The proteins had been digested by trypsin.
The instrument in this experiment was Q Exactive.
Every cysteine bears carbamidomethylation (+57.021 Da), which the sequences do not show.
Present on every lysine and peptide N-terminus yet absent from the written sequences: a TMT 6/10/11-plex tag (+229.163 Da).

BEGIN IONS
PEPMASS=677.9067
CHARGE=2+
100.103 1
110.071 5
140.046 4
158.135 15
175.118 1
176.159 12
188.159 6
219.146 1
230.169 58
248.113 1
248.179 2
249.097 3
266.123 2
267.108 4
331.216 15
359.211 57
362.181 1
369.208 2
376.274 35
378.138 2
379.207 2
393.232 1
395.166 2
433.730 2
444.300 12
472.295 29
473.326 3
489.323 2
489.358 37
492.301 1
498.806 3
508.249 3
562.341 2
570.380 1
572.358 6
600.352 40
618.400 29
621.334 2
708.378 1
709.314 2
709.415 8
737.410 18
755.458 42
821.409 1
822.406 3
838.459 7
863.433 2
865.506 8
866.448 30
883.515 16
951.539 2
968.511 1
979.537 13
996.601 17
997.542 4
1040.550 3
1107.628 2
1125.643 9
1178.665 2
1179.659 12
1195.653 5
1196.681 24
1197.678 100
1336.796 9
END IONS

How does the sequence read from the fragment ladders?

The neutral mass of the precursor (m/z 677.9067, 2+) is 1353.799 Da.

y-ion series, C-terminus onward, starting at 19.018 (water plus a proton):
y1 376.274: +357.256 = K(+229.16)
y2 489.358: +113.084 = L/I
y3 618.400: +129.042 = E
y4 755.458: +137.058 = H
y5 883.515: +128.057 = Q
y6 996.601: +113.086 = L/I
The gap from the last y ion to the whole peptide (MH+) is 358.21, which corresponds to E with the terminal +229.16

For the b series, read from the N-terminus and start from a proton (1.007):
b1 359.211: +358.204 = E with the terminal +229.16
b2 472.295: +113.084 = L/I
b3 600.352: +128.057 = Q
b4 737.410: +137.058 = H
b5 866.448: +129.038 = E
b6 979.537: +113.089 = L/I
Subtracting water and the last b ion from MH+: 357.26 = K(+229.16)

The matching sequence is EIQHELK, which has a calculated mass of 1353.802 Da. Telling L from I takes more than these masses.

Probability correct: 0.99
Identified fragments: 110.07 Imm-H, 230.17 tag ion, 249.10 int. HE-H2O, 266.12 int. QH, 267.11 int. HE, 331.22 a1, 359.21 b1, 369.21 b4 2+, 376.27 y1, 379.21 int. IQH, 395.17 int. QHE, 433.73 b5 2+, 444.30 a2, 472.30 b2, 489.36 y2, 498.81 y6 2+, 508.25 int. IQHE, 572.36 a3, 600.35 b3, 618.40 y3, 709.42 a4, 737.41 b4, 755.46 y4, 838.46 a5, 865.51 y5-H2O, 866.45 b5, 883.52 y5, 951.54 a6, 979.54 b6, 996.60 y6